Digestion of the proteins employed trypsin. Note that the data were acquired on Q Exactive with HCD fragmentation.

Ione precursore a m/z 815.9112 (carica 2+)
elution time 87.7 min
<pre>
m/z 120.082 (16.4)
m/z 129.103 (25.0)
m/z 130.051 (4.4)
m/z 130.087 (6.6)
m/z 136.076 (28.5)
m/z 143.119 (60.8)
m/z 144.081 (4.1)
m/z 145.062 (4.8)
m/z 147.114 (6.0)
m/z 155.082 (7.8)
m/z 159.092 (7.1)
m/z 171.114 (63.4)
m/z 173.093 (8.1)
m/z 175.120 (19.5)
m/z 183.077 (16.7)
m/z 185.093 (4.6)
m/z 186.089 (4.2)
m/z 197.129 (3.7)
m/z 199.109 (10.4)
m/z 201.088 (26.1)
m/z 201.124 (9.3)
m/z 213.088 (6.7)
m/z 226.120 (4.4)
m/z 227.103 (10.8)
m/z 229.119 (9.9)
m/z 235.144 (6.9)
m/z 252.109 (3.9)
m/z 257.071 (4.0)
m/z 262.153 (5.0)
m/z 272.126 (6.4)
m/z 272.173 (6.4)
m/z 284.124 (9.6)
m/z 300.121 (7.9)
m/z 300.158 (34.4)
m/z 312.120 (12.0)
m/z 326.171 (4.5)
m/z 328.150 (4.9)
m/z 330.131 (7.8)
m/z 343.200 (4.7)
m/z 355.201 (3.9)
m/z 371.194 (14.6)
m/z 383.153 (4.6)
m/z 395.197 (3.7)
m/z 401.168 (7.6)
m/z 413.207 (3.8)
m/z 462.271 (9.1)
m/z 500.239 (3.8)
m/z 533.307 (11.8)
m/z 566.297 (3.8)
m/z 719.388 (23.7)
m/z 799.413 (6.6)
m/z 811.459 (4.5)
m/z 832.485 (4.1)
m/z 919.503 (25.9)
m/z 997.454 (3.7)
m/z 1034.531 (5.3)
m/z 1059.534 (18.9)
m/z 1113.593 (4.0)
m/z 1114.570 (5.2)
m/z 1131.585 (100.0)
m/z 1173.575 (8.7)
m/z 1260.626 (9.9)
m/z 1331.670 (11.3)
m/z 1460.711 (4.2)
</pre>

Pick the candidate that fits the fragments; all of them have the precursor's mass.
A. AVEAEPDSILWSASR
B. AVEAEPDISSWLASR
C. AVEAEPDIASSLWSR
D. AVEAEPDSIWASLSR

Candidate D, AVEAEPDSIWASLSR.

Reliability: high
Assignments:
ion	m/z
y10	1131.585
b2	171.114
a2	143.119
b3	300.158
internal-EA	201.088
y8	919.503
y6	719.388
y1	175.120
internal-EA-H2O	183.077
b4	371.194
internal-EAE-H2O	312.120
y5	533.307
y12	1331.670
internal-EP	227.103
internal-EP-CO	199.109
internal-VE	229.119
y11	1260.626
internal-SI	201.124
y4	462.271
internal-EA-CO	173.093
internal-PDS	300.121
internal-EAE	330.131
immonium W	159.092
internal-PD	213.088
y9	1034.531
y2	262.153
a4	343.200
internal-PD-CO	185.093
y13	1460.711
internal-PDSI	413.207
b5	500.239
y10^2	566.297